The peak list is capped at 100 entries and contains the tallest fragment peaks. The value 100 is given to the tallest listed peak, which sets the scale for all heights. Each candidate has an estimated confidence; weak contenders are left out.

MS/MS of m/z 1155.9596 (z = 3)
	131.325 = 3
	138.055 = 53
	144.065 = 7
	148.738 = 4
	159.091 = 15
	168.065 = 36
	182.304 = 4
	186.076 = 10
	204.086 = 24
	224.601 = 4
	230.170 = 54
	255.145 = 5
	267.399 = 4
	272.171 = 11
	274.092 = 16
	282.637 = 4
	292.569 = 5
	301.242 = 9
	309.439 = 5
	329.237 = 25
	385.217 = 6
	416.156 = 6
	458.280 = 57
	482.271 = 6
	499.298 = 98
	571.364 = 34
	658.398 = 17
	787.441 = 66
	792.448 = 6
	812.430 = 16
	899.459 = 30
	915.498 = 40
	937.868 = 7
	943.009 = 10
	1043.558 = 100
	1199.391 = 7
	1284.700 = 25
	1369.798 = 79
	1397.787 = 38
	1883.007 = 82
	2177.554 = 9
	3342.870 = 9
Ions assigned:
272.171	y2 +PR
499.298	y4 +NL
812.430	y7 +PTD
899.459	y8 +S
1369.798	y10 +K[TMT6plex]L
792.448	y12++ +VD
329.237	b1 +[TMT6plex]-V
458.280	b2 +E
571.364	b3 +L
658.398	b4 +S
787.441	b5 +E
915.498	b6 +Q
1043.558	b7 +Q
1284.700	b9 +LQ
1397.787	b10 +L
255.145	y2-NH3
482.271	y4-NH3
301.242	a1
159.091	imm(W)
230.170	tag ion
Best hit: [TMT6plex]-VELSEQQLQLWPSDVDK[TMT6plex]LSPTDNLPR
Probability: 0.99
Mods: a TMT 6/10/11-plex tag on the N-terminus and a TMT 6/10/11-plex tag on K17; Formula: C148[13C]8H251N37[15N]2O49; Monoisotopic mass: 3464.8557 Da; Precursor error: +0.4 ppm; Share of listed intensity explained: 70%; Backbone bonds with an ion: 15 of 25; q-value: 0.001; Source protein: 2',3'-cyclic-nucleotide 3'-phosphodiesterase (CNP, P09543); Taxon: Homo sapiens; Observed mass: 3464.857 Da; Order taken from the database: L8-Q9, W11-D14, V15-D16, K17-L18, P20-D22, N23-L24, P25-R26

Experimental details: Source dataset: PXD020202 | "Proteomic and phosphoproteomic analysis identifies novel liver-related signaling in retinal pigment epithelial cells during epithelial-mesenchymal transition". The origin of the sample is Homo sapiens. Conditions of this sample: strain: hiPSC-derived retinal pigment epithelium (from IMR-90 fibroblast iPSCs); material: cells. The digesting enzyme was trypsin. MS instrument: Q Exactive. These are deconvoluted peaks, so an ion of higher charge, the precursor included, can appear at its 1+ m/z.